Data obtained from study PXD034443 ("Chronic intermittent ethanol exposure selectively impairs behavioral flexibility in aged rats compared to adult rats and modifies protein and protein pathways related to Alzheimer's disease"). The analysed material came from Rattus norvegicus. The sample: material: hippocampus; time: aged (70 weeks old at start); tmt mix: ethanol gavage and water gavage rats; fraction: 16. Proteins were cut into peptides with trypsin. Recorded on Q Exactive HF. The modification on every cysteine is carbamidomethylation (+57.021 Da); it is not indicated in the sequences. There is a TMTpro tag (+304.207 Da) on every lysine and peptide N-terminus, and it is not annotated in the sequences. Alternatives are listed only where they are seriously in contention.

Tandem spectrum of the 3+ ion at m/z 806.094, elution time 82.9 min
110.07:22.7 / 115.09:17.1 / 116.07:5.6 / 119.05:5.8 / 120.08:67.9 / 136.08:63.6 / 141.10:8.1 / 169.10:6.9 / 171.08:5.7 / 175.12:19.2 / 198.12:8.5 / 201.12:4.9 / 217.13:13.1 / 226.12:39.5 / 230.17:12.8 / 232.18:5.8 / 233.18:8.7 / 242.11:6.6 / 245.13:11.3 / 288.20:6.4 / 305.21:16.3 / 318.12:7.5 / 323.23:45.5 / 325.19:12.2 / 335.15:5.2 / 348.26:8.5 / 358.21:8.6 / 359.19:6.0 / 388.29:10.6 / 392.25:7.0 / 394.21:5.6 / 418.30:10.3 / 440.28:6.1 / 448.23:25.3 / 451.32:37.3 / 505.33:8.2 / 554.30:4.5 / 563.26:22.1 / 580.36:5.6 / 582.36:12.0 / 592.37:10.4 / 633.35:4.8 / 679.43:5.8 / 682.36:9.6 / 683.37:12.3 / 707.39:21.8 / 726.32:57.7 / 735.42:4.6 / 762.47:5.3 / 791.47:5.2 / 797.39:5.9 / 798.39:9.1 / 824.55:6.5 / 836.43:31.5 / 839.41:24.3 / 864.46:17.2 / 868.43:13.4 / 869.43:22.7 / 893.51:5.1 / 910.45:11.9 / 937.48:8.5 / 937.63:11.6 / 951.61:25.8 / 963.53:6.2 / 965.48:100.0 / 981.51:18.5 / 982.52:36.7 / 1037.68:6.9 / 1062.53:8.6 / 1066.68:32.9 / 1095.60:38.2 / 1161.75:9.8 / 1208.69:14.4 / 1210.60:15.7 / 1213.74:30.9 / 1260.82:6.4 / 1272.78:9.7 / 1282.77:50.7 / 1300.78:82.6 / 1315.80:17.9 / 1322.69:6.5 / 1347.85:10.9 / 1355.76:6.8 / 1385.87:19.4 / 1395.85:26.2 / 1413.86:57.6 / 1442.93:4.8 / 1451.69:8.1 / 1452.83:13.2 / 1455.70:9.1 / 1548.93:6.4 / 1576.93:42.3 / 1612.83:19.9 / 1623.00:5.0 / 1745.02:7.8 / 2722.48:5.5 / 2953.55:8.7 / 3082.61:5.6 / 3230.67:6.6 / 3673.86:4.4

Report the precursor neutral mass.
The calculation (m/z − 1.00728) × 3 returns 2415.260 Da.

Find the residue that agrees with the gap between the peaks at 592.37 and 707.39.
A residue mass of 115.03, that of aspartate (D), matches the observed gap of 115.02.

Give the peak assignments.
y1 +R (175.12) | y2 +I (288.20) | y4 +HE (554.30) | y5 +Q (682.36) | y6 +D (797.39) | y7 +A (868.43) | y8 +L (981.51) | b1 +S (392.25) | b2 +L (505.33) | b3 +S (592.37) | b4 +D (707.39) | b5 +E (836.43) | b6 +E (965.48) | b7 +P (1062.53) | b9 +FL (1322.69) | a6 (937.48) | internal-PFL (358.21) | imm H (110.07) | imm F (120.08) | intact tag (305.21)

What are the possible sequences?
SLSDEEPFLILADQHEIR (almost certain, 99%)